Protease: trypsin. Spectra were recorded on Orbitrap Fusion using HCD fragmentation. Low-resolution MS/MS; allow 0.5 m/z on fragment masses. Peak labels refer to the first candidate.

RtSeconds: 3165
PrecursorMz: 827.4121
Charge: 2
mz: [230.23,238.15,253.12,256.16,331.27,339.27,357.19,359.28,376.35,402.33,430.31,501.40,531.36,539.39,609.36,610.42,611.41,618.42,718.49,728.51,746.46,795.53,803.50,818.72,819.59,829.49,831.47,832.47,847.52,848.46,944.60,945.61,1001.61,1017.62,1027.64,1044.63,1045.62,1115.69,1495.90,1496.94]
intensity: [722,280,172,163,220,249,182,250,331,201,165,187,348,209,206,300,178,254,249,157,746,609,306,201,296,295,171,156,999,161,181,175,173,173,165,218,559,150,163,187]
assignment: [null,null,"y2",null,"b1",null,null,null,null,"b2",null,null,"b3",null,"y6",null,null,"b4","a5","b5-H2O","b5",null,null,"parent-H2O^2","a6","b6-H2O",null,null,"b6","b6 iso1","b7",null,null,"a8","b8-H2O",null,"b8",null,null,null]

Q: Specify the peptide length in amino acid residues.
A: 14 residues.

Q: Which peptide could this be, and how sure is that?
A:
- [TMT6plex]-TAESQTPTPSATSF - 99%

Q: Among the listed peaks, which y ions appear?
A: y2 and y6.

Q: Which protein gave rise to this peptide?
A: Double-stranded RNA-specific adenosine deaminase (ADAR, P55265), residues 596 to 609.